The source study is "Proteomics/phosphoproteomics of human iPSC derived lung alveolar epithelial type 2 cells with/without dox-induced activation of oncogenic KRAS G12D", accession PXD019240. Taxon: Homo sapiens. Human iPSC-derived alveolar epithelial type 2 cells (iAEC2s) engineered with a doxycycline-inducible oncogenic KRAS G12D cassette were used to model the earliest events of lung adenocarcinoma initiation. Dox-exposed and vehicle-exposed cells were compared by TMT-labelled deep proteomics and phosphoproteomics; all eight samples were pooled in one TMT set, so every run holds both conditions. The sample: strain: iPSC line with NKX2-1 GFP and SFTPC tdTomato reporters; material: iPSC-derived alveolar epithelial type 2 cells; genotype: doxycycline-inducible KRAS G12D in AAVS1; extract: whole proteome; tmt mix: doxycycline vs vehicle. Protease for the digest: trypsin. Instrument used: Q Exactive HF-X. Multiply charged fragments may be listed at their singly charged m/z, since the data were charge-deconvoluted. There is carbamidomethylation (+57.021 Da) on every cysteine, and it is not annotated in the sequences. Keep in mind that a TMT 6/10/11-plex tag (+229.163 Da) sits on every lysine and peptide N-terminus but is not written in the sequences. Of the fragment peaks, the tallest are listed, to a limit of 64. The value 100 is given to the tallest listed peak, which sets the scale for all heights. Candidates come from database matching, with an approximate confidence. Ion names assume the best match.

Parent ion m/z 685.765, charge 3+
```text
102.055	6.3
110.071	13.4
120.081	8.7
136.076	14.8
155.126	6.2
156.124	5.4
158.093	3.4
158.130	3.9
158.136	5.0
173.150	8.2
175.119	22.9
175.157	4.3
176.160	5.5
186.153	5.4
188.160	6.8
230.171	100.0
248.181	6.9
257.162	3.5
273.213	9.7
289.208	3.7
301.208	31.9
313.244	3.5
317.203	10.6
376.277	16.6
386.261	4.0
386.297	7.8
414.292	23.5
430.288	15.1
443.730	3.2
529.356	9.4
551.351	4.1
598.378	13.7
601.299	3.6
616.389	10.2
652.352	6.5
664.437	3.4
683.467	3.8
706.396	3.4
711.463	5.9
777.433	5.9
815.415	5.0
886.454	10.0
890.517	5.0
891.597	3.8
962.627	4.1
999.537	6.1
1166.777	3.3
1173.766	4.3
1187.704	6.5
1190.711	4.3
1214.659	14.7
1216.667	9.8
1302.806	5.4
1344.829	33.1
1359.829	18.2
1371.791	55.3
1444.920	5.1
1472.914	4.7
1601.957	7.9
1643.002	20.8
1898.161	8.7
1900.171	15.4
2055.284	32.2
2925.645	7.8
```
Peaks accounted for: y1 +K 376.28; y4 +NSE 706.40; y5 +A 777.43; y6 +L 890.52; y8 +PK 1344.83; b1 +A 301.21; b2 +L 414.29; b4 +PS 598.38; b5 +I 711.46; a1 273.21; a2 386.30; a5 683.47; precursor 2055.28; immonium E 102.06; intact tag 230.17
Peptide: ALPSIPKLANSEK
How sure: very high
PTMs: only the fixed ones
Elemental formula: C85[13C]12H166N19[15N]3O25
Theoretical neutral mass: 2054.2708 Da
Matched intensity: 41%
Bond coverage: 8 of 12
Source protein: Focal adhesion kinase 1 (PTK2, Q05397)
Residues: 369-381
Organism: Homo sapiens
Order not shown by the fragments: P3-S4, P6-K7, N10-E12